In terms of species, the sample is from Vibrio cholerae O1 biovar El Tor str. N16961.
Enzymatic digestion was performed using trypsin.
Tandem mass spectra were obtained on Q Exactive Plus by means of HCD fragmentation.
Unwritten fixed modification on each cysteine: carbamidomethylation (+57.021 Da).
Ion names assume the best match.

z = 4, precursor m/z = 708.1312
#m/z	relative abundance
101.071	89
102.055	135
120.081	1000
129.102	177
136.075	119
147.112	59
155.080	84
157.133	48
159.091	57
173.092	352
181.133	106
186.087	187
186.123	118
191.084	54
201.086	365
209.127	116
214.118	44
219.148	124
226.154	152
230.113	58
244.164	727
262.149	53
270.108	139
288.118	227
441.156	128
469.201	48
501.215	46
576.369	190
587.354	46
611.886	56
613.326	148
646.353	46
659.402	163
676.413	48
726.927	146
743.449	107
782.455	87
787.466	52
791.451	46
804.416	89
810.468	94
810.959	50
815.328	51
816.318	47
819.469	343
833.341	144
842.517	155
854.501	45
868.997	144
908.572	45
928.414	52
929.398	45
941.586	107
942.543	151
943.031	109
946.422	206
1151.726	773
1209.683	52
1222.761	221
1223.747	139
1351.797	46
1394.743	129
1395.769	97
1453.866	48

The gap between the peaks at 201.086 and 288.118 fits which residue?
The distance between the peaks is 87.032, which fits the residue mass of serine (S), 87.032.

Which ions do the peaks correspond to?
147.11: y1
244.16: y2
587.35: y5
743.45: y6
842.52: y7
941.59: y8
1151.73: y10
576.37: y10²⁺
1222.76: y11
611.89: y11²⁺
1351.80: y12
676.41: y12²⁺
726.93: y13²⁺
819.47: y15²⁺
869.00: y16²⁺
942.54: y17²⁺
201.09: b2
288.12: b3
833.34: b9
946.42: b10
129.10: y1-H2O
226.15: y2-H2O
782.46: y14-NH3²⁺
810.47: y15-H2O²⁺
810.96: y15-NH3²⁺
270.11: b3-H2O
815.33: b9-H2O
816.32: b9-NH3
928.41: b10-H2O
929.40: b10-NH3
173.09: a2
186.09: int(AN)
214.12: int(AAA)
230.11: int(QT)
101.07: imm. Q
102.06: imm. E
120.08: imm. F

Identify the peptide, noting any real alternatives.
AESMSAAANIFVGQTEAPLVVRPFVPK, probability 99%

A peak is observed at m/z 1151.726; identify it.
m/z 1151.726 = y10; the last 10 residues (PLVVRPFVPK), charge 1+.